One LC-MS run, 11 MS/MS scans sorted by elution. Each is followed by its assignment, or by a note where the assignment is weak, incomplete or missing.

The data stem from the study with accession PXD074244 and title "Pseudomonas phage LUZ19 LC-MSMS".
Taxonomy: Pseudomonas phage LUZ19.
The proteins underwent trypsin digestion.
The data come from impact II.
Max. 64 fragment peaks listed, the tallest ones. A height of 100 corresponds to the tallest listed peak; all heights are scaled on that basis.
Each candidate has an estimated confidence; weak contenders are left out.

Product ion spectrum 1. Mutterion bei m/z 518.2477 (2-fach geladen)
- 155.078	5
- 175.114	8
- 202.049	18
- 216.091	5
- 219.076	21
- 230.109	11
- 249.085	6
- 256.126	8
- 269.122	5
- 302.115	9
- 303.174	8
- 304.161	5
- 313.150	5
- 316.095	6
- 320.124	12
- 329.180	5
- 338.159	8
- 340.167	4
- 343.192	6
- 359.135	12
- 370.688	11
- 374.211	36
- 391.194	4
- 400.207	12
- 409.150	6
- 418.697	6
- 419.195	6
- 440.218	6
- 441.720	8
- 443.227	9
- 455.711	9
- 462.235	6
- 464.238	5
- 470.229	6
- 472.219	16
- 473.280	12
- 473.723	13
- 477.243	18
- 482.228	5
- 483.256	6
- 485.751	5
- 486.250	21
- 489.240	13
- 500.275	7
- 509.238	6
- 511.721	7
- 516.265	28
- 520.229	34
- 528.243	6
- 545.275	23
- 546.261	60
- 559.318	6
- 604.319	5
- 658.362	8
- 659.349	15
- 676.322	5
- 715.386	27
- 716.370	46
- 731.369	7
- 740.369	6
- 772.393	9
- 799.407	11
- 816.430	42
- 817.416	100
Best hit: AM(ox)TGLGN(deam)AQR
Reliability: 0.95
Error: -0.6 ppm
Share of listed intensity explained: 51%
Species: Pseudomonas phage
Peak assignments:
* 219.08 = b2
* 256.13 = b3-64
* 302.12 = b3-18
* 303.17 = y2
* 313.15 = b4-64
* 320.12 = b3
* 329.18 = int. TGLG
* 359.14 = b4-18
* 374.21 = y3
* 400.21 = y8-18^2+
* 419.20 = int. M(ox)TGL
* 472.22 = b5-18
* 473.72 = y9-18^2+
* 483.26 = b6-64
* 486.25 = precursor-64^2+
* 489.24 = y4
* 509.24 = precursor-18^2+
* 546.26 = y5
* 659.35 = y6
* 716.37 = y7
* 799.41 = y8-18
* 817.42 = y8

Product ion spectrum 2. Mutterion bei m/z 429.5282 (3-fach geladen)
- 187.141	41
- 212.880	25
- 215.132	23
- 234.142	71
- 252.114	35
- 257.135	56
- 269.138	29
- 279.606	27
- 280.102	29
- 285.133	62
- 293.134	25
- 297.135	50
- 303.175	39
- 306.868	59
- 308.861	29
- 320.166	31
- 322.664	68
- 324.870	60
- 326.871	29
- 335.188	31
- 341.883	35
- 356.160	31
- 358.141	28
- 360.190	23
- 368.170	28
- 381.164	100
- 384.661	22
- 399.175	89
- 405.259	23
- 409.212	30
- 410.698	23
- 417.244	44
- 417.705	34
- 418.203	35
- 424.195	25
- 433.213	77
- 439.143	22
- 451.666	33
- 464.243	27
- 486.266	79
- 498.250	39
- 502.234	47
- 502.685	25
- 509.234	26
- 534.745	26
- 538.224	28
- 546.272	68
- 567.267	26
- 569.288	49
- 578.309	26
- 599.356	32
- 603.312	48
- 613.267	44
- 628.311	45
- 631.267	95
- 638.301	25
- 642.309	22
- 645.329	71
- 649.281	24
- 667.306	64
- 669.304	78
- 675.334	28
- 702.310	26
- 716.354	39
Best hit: HFNVSAEES(-h2o)ER
Reliability: 0.55
Alternative assignments: HFNVSAEESE(-h2o)R [0.20]; HFNVSAEE(-h2o)SER [0.10]; anything else [0.15]
Too few site-determining ions to place the modification firmly.
Species: Pseudomonas phage
Peak assignments for the leading candidate:
* 285.13 = b2
* 356.16 = y3-17
* 381.16 = b3-18
* 399.18 = b3
* 498.25 = b4
* 502.23 = y4
* 567.27 = b5-18
* 613.27 = y5-18
* 631.27 = y5
* 638.30 = b6-18
* 702.31 = y6

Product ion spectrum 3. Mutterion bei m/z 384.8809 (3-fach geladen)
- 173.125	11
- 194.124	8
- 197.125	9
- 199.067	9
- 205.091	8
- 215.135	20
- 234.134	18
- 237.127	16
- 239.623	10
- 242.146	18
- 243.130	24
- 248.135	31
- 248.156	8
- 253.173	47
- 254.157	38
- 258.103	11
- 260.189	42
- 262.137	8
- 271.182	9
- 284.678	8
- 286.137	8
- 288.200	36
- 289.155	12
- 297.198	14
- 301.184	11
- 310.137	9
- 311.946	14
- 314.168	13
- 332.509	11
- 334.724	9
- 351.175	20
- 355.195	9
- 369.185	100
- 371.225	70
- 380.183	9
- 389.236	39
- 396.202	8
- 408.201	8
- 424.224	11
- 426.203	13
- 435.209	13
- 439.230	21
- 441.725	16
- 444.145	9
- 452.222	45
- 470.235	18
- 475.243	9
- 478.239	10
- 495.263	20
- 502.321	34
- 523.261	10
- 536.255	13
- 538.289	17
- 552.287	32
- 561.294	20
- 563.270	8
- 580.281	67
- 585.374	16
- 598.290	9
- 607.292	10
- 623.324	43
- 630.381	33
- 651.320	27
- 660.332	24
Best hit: RPDT(-h2o)AGAIELK
Reliability: 0.40
Alternative assignments: RPD(-h2o)TAGAIELK [0.40]; anything else [0.20]
Too few site-determining ions to place the modification firmly.
Peak assignments for the leading candidate:
* 254.16 = b2
* 262.14 = b5^2+
* 314.17 = int. AIE
* 351.18 = b3-18
* 369.19 = b3
* 371.23 = y3-18
* 389.24 = y3
* 441.73 = y9-17^2+
* 452.22 = b4
* 495.26 = b10-17^2+
* 502.32 = y4
* 523.26 = b5
* 552.29 = a6
* 580.28 = b6
* 623.32 = a7
* 630.38 = y6
* 651.32 = b7

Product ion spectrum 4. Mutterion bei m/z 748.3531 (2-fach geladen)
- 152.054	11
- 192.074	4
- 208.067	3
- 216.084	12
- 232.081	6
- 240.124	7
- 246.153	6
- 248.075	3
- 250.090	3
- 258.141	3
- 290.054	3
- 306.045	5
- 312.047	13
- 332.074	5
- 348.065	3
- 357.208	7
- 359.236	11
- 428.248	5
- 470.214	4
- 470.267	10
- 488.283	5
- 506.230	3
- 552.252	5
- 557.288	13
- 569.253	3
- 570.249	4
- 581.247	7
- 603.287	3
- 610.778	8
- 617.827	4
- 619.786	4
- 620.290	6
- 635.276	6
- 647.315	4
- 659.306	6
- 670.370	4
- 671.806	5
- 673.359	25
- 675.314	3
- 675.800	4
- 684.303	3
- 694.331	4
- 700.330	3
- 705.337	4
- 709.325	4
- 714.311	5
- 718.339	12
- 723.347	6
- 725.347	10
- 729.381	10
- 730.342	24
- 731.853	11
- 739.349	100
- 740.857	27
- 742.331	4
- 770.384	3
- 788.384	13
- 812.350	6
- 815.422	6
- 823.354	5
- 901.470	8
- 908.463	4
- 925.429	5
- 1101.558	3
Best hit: KEVAELDGQELAR with a calcium ion in place of two protons (+37.947 Da) (unlocalised)
Reliability: 0.90
Species: Pseudomonas phage
Peak assignments:
* 246.15 = y2
* 258.14 = b2
* 357.21 = b3
* 359.24 = y3
* 428.25 = b4
* 470.21 = y8^2+
* 470.27 = y4-18
* 488.28 = y4
* 557.29 = b5
* 570.25 = y10^2+
* 610.78 = y11-18^2+
* 619.79 = y11^2+
* 670.37 = b6
* 673.36 = y6
* 675.80 = y12-17^2+
* 684.30 = y12^2+
* 739.35 = precursor-18^2+
* 823.35 = b7

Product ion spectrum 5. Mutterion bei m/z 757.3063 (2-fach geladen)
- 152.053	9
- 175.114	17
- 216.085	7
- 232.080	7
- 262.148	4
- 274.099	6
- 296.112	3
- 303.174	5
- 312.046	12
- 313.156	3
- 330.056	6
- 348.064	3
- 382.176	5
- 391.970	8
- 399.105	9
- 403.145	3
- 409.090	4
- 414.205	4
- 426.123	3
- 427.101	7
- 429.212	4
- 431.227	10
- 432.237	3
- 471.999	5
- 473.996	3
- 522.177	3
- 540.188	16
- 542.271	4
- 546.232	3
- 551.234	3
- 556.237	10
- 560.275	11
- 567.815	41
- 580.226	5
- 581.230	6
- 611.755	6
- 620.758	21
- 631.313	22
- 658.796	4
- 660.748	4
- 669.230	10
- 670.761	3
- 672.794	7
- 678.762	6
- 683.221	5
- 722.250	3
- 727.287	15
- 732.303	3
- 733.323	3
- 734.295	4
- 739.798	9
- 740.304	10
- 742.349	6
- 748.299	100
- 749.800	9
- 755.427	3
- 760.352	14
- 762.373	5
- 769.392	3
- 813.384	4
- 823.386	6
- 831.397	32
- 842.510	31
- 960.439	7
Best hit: none found

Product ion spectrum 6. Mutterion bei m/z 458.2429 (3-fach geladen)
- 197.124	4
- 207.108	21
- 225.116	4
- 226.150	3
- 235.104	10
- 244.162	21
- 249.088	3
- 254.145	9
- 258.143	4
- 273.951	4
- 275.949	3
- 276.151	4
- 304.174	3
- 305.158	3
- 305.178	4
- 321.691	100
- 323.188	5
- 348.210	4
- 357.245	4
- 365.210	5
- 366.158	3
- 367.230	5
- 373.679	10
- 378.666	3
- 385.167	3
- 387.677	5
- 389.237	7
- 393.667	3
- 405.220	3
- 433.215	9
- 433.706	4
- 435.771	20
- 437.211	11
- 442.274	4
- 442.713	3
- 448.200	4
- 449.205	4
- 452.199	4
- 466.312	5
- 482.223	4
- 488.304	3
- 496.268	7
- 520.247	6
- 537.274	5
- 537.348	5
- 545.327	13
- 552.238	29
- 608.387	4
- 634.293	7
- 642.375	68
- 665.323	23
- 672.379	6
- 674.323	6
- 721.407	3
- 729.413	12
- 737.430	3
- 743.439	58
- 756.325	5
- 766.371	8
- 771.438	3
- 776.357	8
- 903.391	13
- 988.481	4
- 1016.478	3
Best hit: RFESNT(-h2o)GELIPK
Reliability: 0.35
Alternative assignments: anything else [0.65]
Peak assignments:
* 244.16 = y2
* 304.17 = b2
* 357.25 = y3
* 378.67 = b7-18^2+
* 387.68 = b7^2+
* 405.22 = a3
* 433.22 = b3
* 452.20 = b8^2+
* 520.25 = b4
* 634.29 = b5
* 721.41 = y7-18
* 756.33 = b7-18
* 903.39 = b8
* 988.48 = a9
* 1016.48 = b9

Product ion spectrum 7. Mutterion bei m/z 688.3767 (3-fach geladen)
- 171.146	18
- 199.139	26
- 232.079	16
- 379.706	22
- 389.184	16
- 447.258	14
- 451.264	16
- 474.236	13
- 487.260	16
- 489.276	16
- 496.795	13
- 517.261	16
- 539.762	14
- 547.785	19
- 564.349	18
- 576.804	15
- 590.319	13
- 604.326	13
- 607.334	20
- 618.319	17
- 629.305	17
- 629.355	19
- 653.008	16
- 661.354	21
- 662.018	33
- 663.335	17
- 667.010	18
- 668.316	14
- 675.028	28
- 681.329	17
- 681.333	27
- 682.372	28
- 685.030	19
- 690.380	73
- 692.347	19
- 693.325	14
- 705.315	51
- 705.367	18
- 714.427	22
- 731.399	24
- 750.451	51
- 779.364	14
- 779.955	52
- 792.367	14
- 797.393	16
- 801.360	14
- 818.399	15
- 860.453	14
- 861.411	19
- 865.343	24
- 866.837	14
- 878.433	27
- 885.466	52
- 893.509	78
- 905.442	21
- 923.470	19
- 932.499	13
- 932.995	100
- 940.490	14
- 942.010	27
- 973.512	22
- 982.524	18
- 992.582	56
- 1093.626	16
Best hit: VVN(deam)DKWNLTVDTLLYLR
Reliability: 0.40
Alternative assignments: VVNDKWN(deam)LTVDTLLYLR [0.35]; anything else [0.25]
Too few site-determining ions to place the modification firmly.
Peak assignments for the leading candidate:
* 447.26 = y7^2+
* 451.26 = y3
* 496.80 = y8^2+
* 564.35 = y4
* 576.80 = b10-18^2+
* 682.37 = precursor-18^3+
* 893.51 = y7
* 933.00 = y15^2+
* 973.51 = y16-18^2+
* 982.52 = y16^2+
* 992.58 = y8
* 1093.63 = y9

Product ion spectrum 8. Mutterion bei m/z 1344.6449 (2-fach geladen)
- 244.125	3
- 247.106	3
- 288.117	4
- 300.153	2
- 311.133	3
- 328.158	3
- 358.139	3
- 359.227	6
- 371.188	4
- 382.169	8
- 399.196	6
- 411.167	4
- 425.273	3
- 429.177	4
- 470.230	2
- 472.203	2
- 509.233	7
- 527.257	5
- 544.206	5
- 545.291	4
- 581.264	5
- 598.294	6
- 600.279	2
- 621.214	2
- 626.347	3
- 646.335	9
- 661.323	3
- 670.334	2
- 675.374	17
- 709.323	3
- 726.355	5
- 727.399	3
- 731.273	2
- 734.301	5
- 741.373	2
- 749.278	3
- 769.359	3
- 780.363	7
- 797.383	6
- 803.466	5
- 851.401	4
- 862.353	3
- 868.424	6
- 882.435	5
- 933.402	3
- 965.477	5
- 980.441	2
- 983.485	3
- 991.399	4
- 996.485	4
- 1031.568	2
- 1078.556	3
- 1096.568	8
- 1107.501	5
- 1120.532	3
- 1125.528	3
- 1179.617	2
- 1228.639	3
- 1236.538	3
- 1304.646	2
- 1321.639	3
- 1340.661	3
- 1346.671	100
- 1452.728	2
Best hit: QQAAQAQAAQETLLEGASDMTN(deam)ALAGV
Reliability: 0.95
Error: +1.6 ppm
Share of listed intensity explained: 32%
Species: Pseudomonas phage
Peak assignments:
* 288.12 = int. TN(deam)A
* 300.15 = int. LEG
* 311.13 = b3-17
* 328.16 = b3
* 359.23 = y4
* 371.19 = int. LEGA
* 382.17 = b4-17
* 399.20 = b4
* 527.26 = b5
* 545.29 = y6
* 581.26 = b6-17
* 598.29 = b6
* 646.34 = y7
* 709.32 = b7-17
* 726.36 = b7
* 780.36 = b8-17
* 797.38 = b8
* 851.40 = b9-17
* 868.42 = b9
* 996.49 = b10
* 1107.50 = y12
* 1125.53 = b11
* 1236.54 = y13
* 1321.64 = b13-18
* 1452.73 = b14

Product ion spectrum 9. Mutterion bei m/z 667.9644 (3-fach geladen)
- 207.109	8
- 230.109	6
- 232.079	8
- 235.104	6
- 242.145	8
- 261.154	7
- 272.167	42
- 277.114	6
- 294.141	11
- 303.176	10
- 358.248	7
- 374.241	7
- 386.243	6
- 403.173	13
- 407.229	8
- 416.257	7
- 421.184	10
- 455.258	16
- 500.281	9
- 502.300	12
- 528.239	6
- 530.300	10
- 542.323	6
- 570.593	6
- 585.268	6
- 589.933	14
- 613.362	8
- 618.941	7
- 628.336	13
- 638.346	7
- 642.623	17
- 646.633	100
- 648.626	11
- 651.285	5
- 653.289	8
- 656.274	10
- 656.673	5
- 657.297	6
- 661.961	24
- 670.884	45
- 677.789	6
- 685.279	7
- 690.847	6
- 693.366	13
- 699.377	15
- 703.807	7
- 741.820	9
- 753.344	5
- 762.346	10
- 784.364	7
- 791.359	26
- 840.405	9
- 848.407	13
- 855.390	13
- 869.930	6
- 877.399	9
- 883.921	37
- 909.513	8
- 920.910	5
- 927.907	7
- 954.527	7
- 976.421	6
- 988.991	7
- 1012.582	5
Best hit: FSWVLDTFQM(ox)YNIGAR with a calcium ion in place of two protons (+37.947 Da) (unlocalised)
Reliability: 0.90
Species: Pseudomonas phage
Peak assignments:
* 207.11 = a2
* 235.10 = b2
* 303.18 = y3
* 403.17 = b3-18
* 416.26 = y4
* 421.18 = b3
* 530.30 = y5
* 589.93 = y14^3+
* 618.94 = y15^3+
* 646.63 = precursor-64^3+
* 661.96 = precursor-18^3+
* 685.28 = y11^2+
* 693.37 = y6
* 741.82 = y12^2+
* 791.36 = y13^2+
* 840.41 = y7
* 927.91 = y15^2+

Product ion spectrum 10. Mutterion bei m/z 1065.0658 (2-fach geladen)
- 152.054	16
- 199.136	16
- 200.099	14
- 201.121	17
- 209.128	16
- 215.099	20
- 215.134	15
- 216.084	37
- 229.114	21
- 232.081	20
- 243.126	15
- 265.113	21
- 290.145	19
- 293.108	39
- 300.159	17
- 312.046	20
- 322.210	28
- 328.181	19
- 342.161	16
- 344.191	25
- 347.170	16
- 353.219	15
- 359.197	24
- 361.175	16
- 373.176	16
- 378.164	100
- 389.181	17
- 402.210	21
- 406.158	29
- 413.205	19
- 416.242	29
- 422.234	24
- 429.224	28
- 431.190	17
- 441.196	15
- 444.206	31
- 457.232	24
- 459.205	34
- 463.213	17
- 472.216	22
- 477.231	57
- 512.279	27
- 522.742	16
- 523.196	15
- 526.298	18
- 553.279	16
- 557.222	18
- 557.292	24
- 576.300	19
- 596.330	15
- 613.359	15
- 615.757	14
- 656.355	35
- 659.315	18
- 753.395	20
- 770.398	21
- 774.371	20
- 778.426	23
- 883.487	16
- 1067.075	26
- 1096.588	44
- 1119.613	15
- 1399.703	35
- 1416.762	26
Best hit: no peptide assigned

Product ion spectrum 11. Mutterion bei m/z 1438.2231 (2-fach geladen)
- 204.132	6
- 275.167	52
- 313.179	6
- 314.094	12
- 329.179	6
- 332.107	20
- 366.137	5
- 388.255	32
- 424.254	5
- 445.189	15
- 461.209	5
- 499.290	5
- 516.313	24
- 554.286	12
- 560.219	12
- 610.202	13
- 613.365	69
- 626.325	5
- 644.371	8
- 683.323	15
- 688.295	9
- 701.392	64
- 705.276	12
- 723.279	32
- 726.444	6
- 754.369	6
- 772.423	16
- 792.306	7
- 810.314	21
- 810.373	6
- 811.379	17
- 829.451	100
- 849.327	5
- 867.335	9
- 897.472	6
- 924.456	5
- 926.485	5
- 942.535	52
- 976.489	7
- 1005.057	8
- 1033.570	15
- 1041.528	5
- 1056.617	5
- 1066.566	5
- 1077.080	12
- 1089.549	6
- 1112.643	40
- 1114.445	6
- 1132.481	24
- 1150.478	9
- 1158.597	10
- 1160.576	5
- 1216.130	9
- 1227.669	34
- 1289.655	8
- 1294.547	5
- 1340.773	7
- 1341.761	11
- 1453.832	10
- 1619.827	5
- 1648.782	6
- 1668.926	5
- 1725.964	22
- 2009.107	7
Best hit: DSEIN(deam)YSGPSVGSQILDGILGAGQQIAGK
Reliability: 0.99
Error: +2.4 ppm
Share of listed intensity explained: 74%
Species: Pseudomonas phage
Peak assignments:
* 204.13 = y2
* 275.17 = y3
* 314.09 = b3-18
* 329.18 = int. SQI
* 332.11 = b3
* 388.26 = y4
* 445.19 = b4
* 499.29 = y5-17
* 516.31 = y5
* 560.22 = b5
* 644.37 = y6
* 701.39 = y7
* 705.28 = b6-18
* 723.28 = b6
* 772.42 = y8
* 792.31 = b7-18
* 810.31 = b7
* 829.45 = y9
* 849.33 = b8-18
* 867.34 = b8
* 942.54 = y10
* 1005.06 = y21^2+
* 1033.57 = y22^2+
* 1077.08 = y23^2+
* 1112.64 = y12
* 1132.48 = b11-18
* 1150.48 = b11
* 1158.60 = y24^2+
* 1216.13 = y25^2+
* 1227.67 = y13
* 1294.55 = b13
* 1340.77 = y14
* 1453.83 = y15
* 1648.78 = b16
* 1668.93 = y17
* 1725.96 = y18
* 2009.11 = y21